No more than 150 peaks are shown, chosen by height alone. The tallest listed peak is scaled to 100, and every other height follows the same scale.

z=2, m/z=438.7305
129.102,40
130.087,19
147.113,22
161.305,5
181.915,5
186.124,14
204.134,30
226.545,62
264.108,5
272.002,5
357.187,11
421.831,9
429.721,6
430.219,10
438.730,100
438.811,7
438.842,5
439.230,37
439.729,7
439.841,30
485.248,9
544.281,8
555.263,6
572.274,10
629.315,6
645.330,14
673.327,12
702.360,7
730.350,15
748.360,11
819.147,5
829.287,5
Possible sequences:
#1 RAEQSTGK (high)
Modified residues: none
Elemental formula: C34H61N13O14
Calculated mass: 875.4461 Da
Mass error: +0.4 ppm
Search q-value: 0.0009
Order not fixed by the main ion series: R1-E3
Interpreted peaks: p 2+ (438.730), y1-H2O (129.102), p 2+ isotope (439.230), y2 (204.134), y1 (147.113), y1-NH3 (130.087), b7 (730.350), y2-H2O (186.124), a6 (645.330), b6 (673.327), b3 (357.187), b5 (572.274), p-NH3 2+ (430.219), b4 (485.248), a5 (544.281), p 2+ 2nd isotope (439.729), p-H2O 2+ (429.721)

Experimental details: Biological source: Fomitopsis pinicola. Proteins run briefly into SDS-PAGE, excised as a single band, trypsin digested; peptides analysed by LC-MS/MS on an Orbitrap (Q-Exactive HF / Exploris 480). The digesting enzyme was trypsin. Analysis was carried out on Orbitrap Exploris 480.